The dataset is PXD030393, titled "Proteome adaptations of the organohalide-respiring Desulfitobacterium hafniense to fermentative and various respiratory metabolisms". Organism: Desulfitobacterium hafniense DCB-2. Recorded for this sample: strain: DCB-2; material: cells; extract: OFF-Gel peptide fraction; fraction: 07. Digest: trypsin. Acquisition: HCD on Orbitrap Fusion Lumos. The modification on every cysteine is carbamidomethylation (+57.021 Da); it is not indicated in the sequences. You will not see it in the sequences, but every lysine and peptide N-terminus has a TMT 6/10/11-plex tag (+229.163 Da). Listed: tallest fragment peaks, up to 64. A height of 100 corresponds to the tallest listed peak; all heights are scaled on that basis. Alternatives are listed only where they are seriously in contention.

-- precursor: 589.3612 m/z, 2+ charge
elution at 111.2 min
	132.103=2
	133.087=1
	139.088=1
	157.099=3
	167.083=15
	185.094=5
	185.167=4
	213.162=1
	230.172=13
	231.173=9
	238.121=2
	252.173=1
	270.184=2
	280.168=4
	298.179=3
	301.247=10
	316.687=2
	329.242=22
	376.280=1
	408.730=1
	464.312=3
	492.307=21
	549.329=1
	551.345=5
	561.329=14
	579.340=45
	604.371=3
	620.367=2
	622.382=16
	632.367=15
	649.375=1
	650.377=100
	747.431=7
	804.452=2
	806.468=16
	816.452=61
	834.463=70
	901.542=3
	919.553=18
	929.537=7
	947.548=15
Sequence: VYSAPSLVL
Certainty: confident
Elemental formula: C53[13C]4H93N10[15N]O15 | Precursor mass error: +10.3 ppm | Matched intensity: 95% | Cleavages seen: 8 of 8 | Organism: Desulfitobacterium hafniense | Neutral mass: 1176.708 Da | Order not shown by the fragments: none
Fragment matches:
y_1	132.103
internal PS-CO	157.099
internal PS-H2O	167.083
internal PS	185.094
y_2-H2O	213.162
cleaved tag	230.172
y_2	231.173
internal PSL-H2O	280.168
internal PSL	298.179
a_1	301.247
b_1	329.242
a_2	464.312
b_2	492.307
a_3	551.345
b_3-H2O	561.329
b_3	579.340
a_4	622.382
b_4-H2O	632.367
b_4	650.377
b_5	747.431
a_6	806.468
b_6-H2O	816.452
b_6	834.463
a_7	919.553
b_7-H2O	929.537
b_7	947.548